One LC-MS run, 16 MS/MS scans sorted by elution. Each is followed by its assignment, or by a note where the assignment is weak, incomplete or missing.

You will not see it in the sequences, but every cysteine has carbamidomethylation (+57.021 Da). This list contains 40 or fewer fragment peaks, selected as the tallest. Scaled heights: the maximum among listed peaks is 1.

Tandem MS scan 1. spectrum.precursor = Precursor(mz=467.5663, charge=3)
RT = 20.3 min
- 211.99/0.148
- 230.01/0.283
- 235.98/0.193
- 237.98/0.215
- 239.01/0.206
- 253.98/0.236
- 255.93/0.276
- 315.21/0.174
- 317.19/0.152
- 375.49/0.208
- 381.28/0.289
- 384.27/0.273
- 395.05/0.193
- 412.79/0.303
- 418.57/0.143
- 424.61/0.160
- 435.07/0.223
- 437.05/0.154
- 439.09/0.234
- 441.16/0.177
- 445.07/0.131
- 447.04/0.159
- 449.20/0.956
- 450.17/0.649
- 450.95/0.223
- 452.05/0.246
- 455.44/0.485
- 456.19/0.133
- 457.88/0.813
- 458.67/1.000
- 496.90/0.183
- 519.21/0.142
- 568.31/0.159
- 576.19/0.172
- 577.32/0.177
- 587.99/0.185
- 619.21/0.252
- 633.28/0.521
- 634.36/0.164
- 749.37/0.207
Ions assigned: 519.21 y5; 576.19 y6; 633.28 y7; 317.19 y7^2+; 381.28 y8^2+; 587.99 y13^2+; 568.31 b6; 384.27 b8^2+; 412.79 b9^2+; 441.16 b10^2+; 634.36 y7 isotope
Top hit: QPIGTAAQGGGADEK with an M+1 precursor - 0.99

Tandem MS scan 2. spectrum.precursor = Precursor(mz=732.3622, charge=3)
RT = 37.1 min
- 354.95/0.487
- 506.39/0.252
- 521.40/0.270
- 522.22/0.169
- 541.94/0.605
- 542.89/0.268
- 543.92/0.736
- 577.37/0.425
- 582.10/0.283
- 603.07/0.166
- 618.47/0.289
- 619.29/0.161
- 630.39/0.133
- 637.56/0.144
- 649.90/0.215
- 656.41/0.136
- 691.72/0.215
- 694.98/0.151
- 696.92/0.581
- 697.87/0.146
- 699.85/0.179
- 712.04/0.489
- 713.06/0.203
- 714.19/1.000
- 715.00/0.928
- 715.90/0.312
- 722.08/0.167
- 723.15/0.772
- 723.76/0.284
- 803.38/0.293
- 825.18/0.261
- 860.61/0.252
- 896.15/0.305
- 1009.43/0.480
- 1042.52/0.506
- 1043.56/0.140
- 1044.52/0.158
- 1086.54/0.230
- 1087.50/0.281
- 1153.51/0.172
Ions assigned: 618.47 y6; 803.38 y9; 1042.52 y12; 699.85 y17^2+; 630.39 b9; 506.39 b14^2+; 541.94 b15^2+; 1153.51 b16; 577.37 b16^2+; 696.92 b19^2+; 825.18 b23^2+; 860.61 b24^2+; 896.15 b25^2+; 1043.56 y12 isotope
Top hit: SVGSGGGGAPAAAAAAPAAGGAAAAEEK - 0.60

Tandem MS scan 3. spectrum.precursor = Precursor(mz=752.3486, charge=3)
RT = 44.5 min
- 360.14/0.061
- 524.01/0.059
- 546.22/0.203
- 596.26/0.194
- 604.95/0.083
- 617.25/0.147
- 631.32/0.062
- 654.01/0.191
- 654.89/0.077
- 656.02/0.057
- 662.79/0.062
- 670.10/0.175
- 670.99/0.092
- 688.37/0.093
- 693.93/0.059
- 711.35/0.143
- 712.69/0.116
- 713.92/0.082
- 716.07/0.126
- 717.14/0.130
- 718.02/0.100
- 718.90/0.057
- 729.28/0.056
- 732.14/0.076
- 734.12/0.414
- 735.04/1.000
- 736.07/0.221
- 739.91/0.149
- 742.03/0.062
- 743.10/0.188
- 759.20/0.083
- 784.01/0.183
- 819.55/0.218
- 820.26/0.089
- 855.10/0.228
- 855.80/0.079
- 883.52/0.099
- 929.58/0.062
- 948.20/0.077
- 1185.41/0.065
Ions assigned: 360.14 y3; 546.22 y5; 617.25 y6; 688.37 y7; 759.20 y8; 735.04 y17^2+; 729.28 b8; 1185.41 b14; 712.69 b17^2+; 784.01 b19^2+; 819.55 b20^2+; 855.10 b21^2+; 883.52 b22^2+; 948.20 b23^2+; 711.35 b8-18
Top hit: VEDGEGAAGAAADAPAAAAAAGEGQR with an M+1 precursor - 0.90

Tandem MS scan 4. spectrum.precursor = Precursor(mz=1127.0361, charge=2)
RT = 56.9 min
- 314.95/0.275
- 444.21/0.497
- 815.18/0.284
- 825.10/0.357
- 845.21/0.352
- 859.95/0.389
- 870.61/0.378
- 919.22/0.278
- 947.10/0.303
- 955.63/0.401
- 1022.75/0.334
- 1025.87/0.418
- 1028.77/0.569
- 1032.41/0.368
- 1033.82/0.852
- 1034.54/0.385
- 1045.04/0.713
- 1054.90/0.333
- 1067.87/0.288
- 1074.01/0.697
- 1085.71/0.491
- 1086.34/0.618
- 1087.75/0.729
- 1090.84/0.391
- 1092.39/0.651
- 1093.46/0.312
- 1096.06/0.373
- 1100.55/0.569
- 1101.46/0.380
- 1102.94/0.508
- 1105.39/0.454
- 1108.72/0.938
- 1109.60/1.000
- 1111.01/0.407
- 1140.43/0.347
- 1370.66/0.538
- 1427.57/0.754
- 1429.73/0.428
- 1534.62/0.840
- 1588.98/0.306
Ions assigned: 444.21 y4; 845.21 y8; 955.63 y18^2+; 1033.82 y19^2+; 1092.39 b10; 314.95 a3; 1093.46 b10 isotope
Top hit: ADRDESSPYAAMLASQDVAVR with an M+1 precursor - 0.65

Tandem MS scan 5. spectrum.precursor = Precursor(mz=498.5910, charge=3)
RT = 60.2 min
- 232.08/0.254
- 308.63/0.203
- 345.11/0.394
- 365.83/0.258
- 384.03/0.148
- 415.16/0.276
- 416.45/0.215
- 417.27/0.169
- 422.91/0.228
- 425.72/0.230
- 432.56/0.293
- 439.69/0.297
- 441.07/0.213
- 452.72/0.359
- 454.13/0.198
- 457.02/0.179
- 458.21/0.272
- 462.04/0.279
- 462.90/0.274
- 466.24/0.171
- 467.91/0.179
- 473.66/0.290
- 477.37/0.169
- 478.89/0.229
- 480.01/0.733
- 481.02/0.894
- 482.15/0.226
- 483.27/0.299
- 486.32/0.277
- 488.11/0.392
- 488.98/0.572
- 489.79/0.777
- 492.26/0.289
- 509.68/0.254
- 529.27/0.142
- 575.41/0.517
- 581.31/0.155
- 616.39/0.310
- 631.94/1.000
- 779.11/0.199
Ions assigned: 232.08 y2; 345.11 y3; 458.21 y4; 529.27 y5; 616.39 y6; 308.63 y6^2+; 422.91 y8^2+; 466.24 y9^2+; 779.11 b7; 439.69 b8^2+; 483.27 b9^2+; 575.41 b11^2+; 631.94 b12^2+; 509.68 b10-18^2+
Top hit: FTQAN(+0.98)SEVSALLGR - 0.85 / FTQ(+0.98)ANSEVSALLGR - 0.10
The peaks do not settle the modification site.

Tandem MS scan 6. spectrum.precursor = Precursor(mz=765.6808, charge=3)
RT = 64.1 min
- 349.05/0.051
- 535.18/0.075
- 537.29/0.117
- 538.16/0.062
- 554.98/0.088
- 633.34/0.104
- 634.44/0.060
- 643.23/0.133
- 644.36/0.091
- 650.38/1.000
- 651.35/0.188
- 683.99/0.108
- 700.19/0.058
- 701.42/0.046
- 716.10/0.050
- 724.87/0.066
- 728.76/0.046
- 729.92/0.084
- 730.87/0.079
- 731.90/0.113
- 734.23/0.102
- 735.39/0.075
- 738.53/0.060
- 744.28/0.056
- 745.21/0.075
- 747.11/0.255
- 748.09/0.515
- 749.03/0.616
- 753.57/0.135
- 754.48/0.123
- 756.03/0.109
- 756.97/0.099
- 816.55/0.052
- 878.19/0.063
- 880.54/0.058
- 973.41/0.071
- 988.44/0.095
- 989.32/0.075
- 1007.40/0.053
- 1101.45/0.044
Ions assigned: 349.05 y3; 535.18 y5; 734.23 y7; 1007.40 y9; 988.44 b9; 1101.45 b10; 816.55 b15^2+; 973.41 b18^2+; 729.92 y14-18^2+
Top hit: LCDQVSDAVLDACLAQDADSK with an M+1 precursor - 0.90

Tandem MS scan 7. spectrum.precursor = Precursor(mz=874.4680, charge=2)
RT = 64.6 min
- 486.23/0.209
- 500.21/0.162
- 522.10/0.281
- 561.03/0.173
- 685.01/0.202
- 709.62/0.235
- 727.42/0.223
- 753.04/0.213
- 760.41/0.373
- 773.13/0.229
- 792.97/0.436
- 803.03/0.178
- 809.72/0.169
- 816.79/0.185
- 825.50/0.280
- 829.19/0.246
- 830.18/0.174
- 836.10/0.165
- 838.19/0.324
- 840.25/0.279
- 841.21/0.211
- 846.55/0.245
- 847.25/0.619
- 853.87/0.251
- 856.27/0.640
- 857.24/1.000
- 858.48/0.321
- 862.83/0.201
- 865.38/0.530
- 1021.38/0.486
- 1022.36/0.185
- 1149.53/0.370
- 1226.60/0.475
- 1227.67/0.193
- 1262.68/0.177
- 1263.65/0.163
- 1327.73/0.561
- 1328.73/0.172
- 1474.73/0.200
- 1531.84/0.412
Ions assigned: 522.10 y5; 1021.38 y10; 1149.53 y11; 1262.68 y12; 760.41 y15^2+; 486.23 b5; 727.42 b7; 1226.60 b12; 1327.73 b13; 1474.73 b14; 1531.84 b15; 865.38 parent-18^2+; 1022.36 y10 isotope; 1227.67 b12 isotope; 1263.65 y12 isotope; 1328.73 b13 isotope
Top hit: VETGVIKPGM(+15.99)VVTFGPT - 0.99

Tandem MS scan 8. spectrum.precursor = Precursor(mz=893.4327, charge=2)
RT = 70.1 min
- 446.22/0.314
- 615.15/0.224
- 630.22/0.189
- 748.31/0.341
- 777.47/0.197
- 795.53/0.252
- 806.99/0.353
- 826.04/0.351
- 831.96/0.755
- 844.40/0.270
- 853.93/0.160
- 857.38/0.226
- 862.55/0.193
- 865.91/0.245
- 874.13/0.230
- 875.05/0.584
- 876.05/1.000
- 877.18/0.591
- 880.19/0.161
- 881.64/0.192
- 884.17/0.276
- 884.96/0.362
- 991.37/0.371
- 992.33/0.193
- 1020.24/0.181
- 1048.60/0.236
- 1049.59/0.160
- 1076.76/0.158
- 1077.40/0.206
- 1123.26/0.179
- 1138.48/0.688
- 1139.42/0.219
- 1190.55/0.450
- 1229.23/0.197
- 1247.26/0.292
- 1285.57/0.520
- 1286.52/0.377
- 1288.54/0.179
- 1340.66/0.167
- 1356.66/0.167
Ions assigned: 446.22 y4; 748.31 y7; 991.37 y9; 1138.48 y10; 1285.57 y11; 1356.66 y12; 1340.66 b13; 630.22 b7-18; 1077.40 b11-18; 992.33 y9 isotope; 1139.42 y10 isotope; 1286.52 y11 isotope
Top hit: SGLATAFFNEGNMSLAR - 0.90

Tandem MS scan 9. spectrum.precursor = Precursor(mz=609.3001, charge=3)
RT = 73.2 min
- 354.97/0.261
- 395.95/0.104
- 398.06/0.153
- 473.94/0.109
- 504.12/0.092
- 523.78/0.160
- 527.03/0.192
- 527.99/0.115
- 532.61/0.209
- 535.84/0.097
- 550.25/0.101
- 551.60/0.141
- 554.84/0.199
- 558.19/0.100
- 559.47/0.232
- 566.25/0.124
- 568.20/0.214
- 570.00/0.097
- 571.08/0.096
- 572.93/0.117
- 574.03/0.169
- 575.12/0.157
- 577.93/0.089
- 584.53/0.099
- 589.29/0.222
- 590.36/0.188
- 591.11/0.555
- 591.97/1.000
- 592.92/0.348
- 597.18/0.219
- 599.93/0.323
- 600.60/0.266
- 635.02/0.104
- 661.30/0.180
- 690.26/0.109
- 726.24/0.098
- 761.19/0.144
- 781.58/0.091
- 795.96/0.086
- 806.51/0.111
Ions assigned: 661.30 y12^2+; 504.12 b4; 690.26 b5; 761.19 b6
Top hit: DEMQWAEDGPPPLLVK with an M+1 precursor - 0.35

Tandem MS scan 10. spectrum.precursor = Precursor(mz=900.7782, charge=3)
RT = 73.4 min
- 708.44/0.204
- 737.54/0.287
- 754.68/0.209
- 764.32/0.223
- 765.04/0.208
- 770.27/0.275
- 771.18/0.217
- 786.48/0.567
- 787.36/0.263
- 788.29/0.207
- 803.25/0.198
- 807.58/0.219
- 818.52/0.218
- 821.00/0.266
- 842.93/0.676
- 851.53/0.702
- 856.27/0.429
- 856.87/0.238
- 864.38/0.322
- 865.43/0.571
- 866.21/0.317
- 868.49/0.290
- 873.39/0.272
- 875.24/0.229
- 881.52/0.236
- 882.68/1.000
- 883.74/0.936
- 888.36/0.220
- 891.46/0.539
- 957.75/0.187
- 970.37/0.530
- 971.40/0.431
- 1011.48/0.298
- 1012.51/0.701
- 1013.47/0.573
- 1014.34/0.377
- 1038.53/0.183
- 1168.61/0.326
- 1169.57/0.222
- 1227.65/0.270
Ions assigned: 873.39 y8; 970.37 y9; 891.46 y18^2+; 786.48 b16^2+; 865.43 b18^2+; 770.27 b8-17; 821.00 b17-18^2+; 1227.65 y12 or y25^2+
Top hit: NMITGAAQMDGGILVVSAPDGPMPQTK with an M+1 precursor - 0.60

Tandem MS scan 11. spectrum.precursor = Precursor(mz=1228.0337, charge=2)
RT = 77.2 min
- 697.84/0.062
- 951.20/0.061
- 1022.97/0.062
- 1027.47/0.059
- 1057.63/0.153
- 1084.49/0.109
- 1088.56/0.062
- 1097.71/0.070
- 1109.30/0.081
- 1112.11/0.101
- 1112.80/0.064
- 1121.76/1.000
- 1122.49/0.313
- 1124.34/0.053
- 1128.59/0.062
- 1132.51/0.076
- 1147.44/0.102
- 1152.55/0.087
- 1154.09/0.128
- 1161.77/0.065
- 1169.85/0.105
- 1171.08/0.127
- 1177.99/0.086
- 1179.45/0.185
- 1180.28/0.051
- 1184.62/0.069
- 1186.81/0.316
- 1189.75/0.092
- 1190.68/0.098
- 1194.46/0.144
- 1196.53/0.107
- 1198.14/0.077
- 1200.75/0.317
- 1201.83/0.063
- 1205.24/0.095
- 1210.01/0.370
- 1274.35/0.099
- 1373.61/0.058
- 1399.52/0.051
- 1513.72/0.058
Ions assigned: 1124.34 y9; 1121.76 y19^2+; 1171.08 y20^2+; 697.84 y11-18^2+; 1152.55 b11-18
Top hit: LVPCGLGDDDQCIEDDFTAWK with an M+1 precursor - 0.60

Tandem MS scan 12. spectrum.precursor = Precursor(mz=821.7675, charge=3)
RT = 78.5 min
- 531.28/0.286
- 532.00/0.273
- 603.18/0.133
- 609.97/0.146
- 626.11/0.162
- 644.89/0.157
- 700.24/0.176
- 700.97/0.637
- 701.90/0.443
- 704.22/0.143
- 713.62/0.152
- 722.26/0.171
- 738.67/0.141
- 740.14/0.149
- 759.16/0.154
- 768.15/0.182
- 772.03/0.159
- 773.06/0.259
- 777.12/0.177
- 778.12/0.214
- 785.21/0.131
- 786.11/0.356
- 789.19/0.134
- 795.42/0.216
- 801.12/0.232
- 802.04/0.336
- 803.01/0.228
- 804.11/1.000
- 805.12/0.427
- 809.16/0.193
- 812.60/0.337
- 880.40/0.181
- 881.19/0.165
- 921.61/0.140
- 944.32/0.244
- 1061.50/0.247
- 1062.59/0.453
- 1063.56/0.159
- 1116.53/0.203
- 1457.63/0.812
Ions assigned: 532.00 y6; 603.18 y7; 704.22 y8; 1061.50 y11; 531.28 y11^2+; 644.89 y13^2+; 880.40 y17^2+; 740.14 b14-18^2+; 700.97 b13^2+ or y14^2+
Top hit: IELSSTAQTEINLPFITADAAGAK with an M+2 precursor - 0.80

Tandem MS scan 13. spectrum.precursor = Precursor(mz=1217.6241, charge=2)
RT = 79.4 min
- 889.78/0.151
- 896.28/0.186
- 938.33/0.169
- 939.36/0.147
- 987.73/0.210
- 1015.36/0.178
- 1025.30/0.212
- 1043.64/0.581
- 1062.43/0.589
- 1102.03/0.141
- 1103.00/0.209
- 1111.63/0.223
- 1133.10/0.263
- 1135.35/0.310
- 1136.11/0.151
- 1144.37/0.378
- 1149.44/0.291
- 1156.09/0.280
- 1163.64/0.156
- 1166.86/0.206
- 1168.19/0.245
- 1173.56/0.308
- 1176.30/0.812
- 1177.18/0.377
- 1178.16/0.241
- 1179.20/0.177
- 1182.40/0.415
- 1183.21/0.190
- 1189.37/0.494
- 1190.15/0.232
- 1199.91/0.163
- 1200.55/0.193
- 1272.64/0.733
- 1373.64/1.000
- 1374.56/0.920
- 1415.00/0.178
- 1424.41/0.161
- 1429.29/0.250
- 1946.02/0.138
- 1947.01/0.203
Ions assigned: 1062.43 y9; 1272.64 y11; 1373.64 y12; 1103.00 y20^2+; 1946.02 b18; 1043.64 b10-18; 1374.56 y12 isotope; 1947.01 b18 isotope
Top hit: MVEGTTIETVTPIPYDVVNDLK - 0.60

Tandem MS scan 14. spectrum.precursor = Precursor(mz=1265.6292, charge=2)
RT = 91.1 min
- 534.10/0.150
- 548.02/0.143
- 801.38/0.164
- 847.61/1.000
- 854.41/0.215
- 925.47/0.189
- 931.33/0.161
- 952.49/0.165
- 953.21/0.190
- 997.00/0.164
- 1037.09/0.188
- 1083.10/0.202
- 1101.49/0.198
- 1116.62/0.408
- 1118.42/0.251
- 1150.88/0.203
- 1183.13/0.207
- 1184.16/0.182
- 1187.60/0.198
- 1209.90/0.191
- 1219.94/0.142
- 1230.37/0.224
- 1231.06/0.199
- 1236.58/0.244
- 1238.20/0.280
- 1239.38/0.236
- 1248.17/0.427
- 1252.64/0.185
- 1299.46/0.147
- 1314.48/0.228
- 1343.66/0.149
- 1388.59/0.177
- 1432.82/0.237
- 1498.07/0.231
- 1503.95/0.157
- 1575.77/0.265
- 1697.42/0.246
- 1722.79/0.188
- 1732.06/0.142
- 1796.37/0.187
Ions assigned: 1116.62 y12; 1187.60 y13; 1575.77 y16; 1101.49 b10
Top hit: YAGVTYADLFQLASATAVEEAGGPK with an M+1 precursor - 0.60

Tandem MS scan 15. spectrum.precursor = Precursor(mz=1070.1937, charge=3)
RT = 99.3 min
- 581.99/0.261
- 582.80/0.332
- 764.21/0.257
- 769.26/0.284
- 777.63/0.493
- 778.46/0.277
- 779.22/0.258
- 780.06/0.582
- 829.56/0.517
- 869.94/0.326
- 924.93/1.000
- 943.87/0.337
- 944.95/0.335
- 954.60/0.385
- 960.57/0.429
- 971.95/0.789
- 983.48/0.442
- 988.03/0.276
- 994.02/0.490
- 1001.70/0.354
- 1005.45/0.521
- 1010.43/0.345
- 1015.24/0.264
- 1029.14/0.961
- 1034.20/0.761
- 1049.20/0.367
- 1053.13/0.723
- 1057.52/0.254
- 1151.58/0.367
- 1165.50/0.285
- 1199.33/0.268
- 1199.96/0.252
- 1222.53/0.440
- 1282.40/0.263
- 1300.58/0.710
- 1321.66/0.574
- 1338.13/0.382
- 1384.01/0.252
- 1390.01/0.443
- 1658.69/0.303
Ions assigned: 983.48 y7; 1199.33 y9; 1300.58 y10; 829.56 y13^2+; 943.87 y15^2+; 1029.14 y17^2+; 1199.96 y20^2+; 1151.58 b11; 1222.53 b12; 1321.66 b13; 954.60 b18^2+; 1005.45 b19^2+; 1282.40 y10-18
Top hit: VALQSPDVELVAVNDPFITTDYMTYMFK with an M+1 precursor - 0.90

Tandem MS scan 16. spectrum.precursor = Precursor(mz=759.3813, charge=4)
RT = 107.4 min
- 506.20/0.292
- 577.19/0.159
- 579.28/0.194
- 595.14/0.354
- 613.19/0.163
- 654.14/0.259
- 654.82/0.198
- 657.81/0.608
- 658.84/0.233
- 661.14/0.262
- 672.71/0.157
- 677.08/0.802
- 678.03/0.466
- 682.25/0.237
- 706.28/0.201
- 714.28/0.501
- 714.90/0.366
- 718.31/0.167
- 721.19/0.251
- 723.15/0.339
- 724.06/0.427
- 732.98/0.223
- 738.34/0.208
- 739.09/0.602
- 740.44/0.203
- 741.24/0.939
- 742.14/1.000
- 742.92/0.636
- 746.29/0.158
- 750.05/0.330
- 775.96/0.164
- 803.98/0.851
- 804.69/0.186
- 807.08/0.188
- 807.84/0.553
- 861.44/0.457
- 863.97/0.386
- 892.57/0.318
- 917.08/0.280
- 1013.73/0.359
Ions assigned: 506.20 y4; 577.19 y5; 803.98 y16^2+; 917.08 y18^2+; 807.84 b15^2+; 863.97 b16^2+; 746.29 y7-17; 892.57 y8 or b17^2+
Top hit: FVDDPQTEGIVLIGEIGGTAEEDAAAFIR with an M+1 precursor - 0.60

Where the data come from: The enzyme used for digestion was trypsin. The spectra were recorded with CID fragmentation. Fragments were measured at unit resolution, so match them within 0.5 m/z.